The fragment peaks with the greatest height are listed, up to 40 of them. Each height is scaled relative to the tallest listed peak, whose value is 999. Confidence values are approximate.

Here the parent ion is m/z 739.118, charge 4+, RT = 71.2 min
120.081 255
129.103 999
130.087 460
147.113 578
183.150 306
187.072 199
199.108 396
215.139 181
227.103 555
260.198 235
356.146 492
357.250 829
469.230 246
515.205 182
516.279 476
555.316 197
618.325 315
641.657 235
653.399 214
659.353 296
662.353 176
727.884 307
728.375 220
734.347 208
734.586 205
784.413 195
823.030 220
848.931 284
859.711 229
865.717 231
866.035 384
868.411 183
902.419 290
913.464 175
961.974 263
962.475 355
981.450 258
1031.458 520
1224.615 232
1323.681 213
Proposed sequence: (ac)-KLNFNGEGEPEELMVDNWRPAQPLK
Certainty: near certain
Monoisotopic mass: 2952.4440 Da | Intensity explained: 41% | Precursor neutral mass: 2952.443 Da | Stretches of unproven order: K1-N5, G6-P10, E11-L13, M14-D16, N17-R19, P20-Q22
Peak assignments:
120.081 255 immonium F
129.103 999 y1-H2O
130.087 460 y1-NH3
147.113 578 y1
183.150 306 none
187.072 199 none
199.108 396 none
215.139 181 none
227.103 555 none
260.198 235 y2
356.146 492 internal-EPE
357.250 829 y3
469.230 246 internal-PEEL
515.205 182 none
516.279 476 none
555.316 197 y9^2
618.325 315 none
641.657 235 none
653.399 214 y6
659.353 296 b5
662.353 176 none
727.884 307 y12^2
728.375 220 none
734.347 208 none
734.586 205 none
784.413 195 none
823.030 220 none
848.931 284 none
859.711 229 none
865.717 231 none
866.035 384 none
868.411 183 none
902.419 290 none
913.464 175 y15^2
961.974 263 none
962.475 355 none
981.450 258 none
1031.458 520 none
1224.615 232 none
1323.681 213 none

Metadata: The sample was sourced from Homo sapiens. Conditions of this sample: clinical group: histologically normal; time: adult; material: retina; extract: SDS-PAGE gel protein fractionation; method: gel fractionation, LTQ Orbitrap Elite; fraction: 18. Enzyme: trypsin. Precursors were fragmented using HCD.